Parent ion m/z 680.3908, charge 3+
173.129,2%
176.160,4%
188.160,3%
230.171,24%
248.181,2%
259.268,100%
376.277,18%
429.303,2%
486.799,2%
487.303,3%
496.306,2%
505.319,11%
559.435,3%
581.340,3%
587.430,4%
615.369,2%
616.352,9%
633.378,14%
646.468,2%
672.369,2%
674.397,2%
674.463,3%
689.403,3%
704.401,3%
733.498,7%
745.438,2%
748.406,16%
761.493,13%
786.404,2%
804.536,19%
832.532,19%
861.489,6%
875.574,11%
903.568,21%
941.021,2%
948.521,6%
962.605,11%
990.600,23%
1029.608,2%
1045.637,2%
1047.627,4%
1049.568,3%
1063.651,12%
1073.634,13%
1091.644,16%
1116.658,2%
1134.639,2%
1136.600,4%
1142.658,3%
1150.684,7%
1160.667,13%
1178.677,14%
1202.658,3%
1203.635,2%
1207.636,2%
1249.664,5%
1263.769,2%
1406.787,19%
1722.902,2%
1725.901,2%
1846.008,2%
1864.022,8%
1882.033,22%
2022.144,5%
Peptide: (tmt)-K(tmt)SSAASTSLDQEK(tmt) (prob. 0.99)
Elemental formula: C78[13C]12H154N19[15N]3O30
Share of listed intensity explained: 64%
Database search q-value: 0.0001
Species: Bacillus subtilis
Observed mass: 2038.151 Da
Assignments:
173.129,2% <?>
176.160,4% <?>
188.160,3% <?>
230.171,24% <whole tag>
248.181,2% <?>
259.268,100% <?>
376.277,18% <y1>
429.303,2% <?>
486.799,2% <b6-H2O++>
487.303,3% <y2-H2O>
496.306,2% <?>
505.319,11% <y2>
559.435,3% <a1>
581.340,3% <?>
587.430,4% <b1>
615.369,2% <y3-H2O>
616.352,9% <y3-NH3>
633.378,14% <y3>
646.468,2% <a2>
672.369,2% <?>
674.397,2% <?>
674.463,3% <b2>
689.403,3% <?>
704.401,3% <?>
733.498,7% <a3>
745.438,2% <?>
748.406,16% <y4>
761.493,13% <b3>
786.404,2% <?>
804.536,19% <a4>
832.532,19% <b4>
861.489,6% <y5>
875.574,11% <a5>
903.568,21% <b5>
941.021,2% <?>
948.521,6% <y6>
962.605,11% <a6>
990.600,23% <b6>
1029.608,2% <?>
1045.637,2% <?>
1047.627,4% <?>
1049.568,3% <y7>
1063.651,12% <a7>
1073.634,13% <b7-H2O>
1091.644,16% <b7>
1116.658,2% <?>
1134.639,2% <?>
1136.600,4% <y8>
1142.658,3% <?>
1150.684,7% <a8>
1160.667,13% <b8-H2O>
1178.677,14% <b8>
1202.658,3% <?>
1203.635,2% <?>
1207.636,2% <y9>
1249.664,5% <?>
1263.769,2% <?>
1406.787,19% <b10>
1722.902,2% <?>
1725.901,2% <?>
1846.008,2% <?>
1864.022,8% <?>
1882.033,22% <?>
2022.144,5% <?>

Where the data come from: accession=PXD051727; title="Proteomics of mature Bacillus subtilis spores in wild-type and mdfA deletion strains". The sample was sourced from Bacillus subtilis PY79. Digest: trypsin. The instrument was Orbitrap Fusion.